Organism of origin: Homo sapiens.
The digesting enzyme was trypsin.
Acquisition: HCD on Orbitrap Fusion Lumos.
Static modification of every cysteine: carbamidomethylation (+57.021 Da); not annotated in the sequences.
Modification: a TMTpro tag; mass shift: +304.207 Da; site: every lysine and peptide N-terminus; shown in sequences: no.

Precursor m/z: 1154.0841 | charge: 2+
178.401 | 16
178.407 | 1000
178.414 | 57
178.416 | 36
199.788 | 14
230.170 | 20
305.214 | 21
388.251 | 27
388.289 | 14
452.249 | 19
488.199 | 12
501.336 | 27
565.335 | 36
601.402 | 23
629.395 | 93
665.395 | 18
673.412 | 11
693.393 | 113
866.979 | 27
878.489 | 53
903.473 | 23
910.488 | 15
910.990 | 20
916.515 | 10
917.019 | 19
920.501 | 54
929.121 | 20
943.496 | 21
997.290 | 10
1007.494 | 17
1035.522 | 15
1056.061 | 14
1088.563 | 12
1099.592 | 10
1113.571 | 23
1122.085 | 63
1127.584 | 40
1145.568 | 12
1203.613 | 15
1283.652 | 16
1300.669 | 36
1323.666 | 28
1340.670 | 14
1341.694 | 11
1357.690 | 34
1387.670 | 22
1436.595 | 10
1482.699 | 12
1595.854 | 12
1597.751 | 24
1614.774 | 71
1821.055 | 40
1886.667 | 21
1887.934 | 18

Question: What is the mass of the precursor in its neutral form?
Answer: Using (m/z − 1.00728) × 2, the mass is 2306.154 Da.

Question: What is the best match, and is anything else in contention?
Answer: M(+15.99)LQPCGPPADKPEEN
Chance of being right: 0.99

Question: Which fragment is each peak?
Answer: 488.199 [y4] | 920.501 [y5] | 1035.522 [y6] | 1203.613 [y8] | 1300.669 [y9] | 1357.690 [y10] | 1614.774 [y12] | 452.249 [b1] | 565.335 [b2] | 693.393 [b3] | 1007.494 [b6] | 1387.670 [b10] | 910.488 [b11++] | 903.473 [y5-NH3] | 1088.563 [y7-H2O] | 1283.652 [y9-NH3] | 1340.670 [y10-NH3] | 1597.751 [y12-NH3] | 501.336 [b2-CH4SO] | 629.395 [b3-CH4SO] | 943.496 [b6-CH4SO] | 1323.666 [b10-CH4SO] | 665.395 [a3] | 1122.085 [parent-CH4SO++] | 1145.568 [parent-NH3++] | 305.214 [tag ion] | 910.990 [b11++ isotope]

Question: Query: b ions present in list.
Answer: b1, b2, b3, b6, b10 and b11.

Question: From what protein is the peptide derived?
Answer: Splicing factor 3B subunit 5 (SF3B5, Q9BWJ5), residues 72 to 86.

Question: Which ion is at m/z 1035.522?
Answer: What appears at m/z 1035.522 is y6, namely the last 6 residues (DKPEEN), charge 1+.

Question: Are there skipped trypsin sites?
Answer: Missed sites: 0.